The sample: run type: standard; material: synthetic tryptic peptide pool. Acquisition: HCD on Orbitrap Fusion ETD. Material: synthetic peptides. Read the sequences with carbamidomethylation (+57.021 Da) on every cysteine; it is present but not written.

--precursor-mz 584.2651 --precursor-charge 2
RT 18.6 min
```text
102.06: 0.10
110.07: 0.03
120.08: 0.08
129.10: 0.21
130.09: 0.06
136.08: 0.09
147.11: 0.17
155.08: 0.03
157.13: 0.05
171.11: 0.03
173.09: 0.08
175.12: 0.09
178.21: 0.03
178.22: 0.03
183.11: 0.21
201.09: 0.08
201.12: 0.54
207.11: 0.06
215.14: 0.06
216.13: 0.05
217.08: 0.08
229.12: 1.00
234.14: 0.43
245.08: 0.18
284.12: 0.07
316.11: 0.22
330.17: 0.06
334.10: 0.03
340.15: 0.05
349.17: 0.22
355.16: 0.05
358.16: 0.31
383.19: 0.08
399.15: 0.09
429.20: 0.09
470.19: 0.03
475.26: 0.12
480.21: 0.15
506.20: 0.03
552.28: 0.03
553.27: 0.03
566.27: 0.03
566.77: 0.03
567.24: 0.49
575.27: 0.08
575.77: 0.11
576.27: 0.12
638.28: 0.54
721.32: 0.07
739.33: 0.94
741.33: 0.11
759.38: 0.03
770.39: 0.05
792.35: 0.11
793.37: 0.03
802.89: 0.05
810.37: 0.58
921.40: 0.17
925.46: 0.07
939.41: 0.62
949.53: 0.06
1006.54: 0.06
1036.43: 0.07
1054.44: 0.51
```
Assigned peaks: 102.06 imm(E), 129.10 y1-H2O, 130.09 y1-NH3, 147.11 y1, 155.08 internal-AT-H2O, 173.09 internal-AT, 201.09 internal-EA, 201.12 a2, 216.13 y2-H2O, 217.08 internal-DE-CO, 229.12 b2, 234.14 y2, 245.08 internal-DE, 284.12 y5²⁺, 316.11 internal-DEA, 330.17 a3, 334.10 internal-SMD, 340.15 b3-H2O, 349.17 y3, 358.16 b3, 429.20 b4, 480.21 y4, 567.24 y5, 638.28 y6, 721.32 y7-H2O, 739.33 y7, 792.35 y8-H2O, 793.37 y8-H2O isotope, 810.37 y8, 921.40 y9-H2O, 939.41 y9, 1036.43 y10-H2O, 1054.44 y10
Best match: LDEATASMDSK - firm
Modifications: none; Calculated monoisotopic mass: 1166.5125 Da; Error: +2.7 ppm; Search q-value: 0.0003; Cleavage: one end was not made by the enzyme; Order not shown by the fragments: none